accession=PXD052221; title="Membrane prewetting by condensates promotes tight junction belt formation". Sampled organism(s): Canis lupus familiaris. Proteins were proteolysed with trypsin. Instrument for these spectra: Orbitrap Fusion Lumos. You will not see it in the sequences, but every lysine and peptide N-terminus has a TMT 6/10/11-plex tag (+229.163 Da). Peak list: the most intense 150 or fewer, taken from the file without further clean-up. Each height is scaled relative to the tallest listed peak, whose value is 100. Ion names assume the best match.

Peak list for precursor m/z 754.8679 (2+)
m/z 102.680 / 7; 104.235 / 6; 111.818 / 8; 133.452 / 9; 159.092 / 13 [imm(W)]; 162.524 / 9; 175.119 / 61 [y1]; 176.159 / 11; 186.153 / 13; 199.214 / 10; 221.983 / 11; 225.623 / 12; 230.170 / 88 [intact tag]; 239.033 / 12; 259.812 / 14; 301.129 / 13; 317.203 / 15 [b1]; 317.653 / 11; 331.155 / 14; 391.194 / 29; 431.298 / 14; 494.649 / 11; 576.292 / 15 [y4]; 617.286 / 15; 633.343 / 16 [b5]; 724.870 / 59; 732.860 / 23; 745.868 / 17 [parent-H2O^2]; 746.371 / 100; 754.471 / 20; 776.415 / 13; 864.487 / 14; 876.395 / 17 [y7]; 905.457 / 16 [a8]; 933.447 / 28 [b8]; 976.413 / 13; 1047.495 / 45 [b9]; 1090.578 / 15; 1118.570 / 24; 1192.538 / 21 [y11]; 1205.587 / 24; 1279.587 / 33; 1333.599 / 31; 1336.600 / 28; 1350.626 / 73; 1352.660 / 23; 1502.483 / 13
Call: SGTSANGENWTR
Reliability: good, 90%
Lower-ranked matches: -
Elemental formula: C59[13C]4H98N19[15N]O23 | Calculated monoisotopic mass: 1507.7218 Da | Matched intensity: 32% | Bond coverage: 5 of 11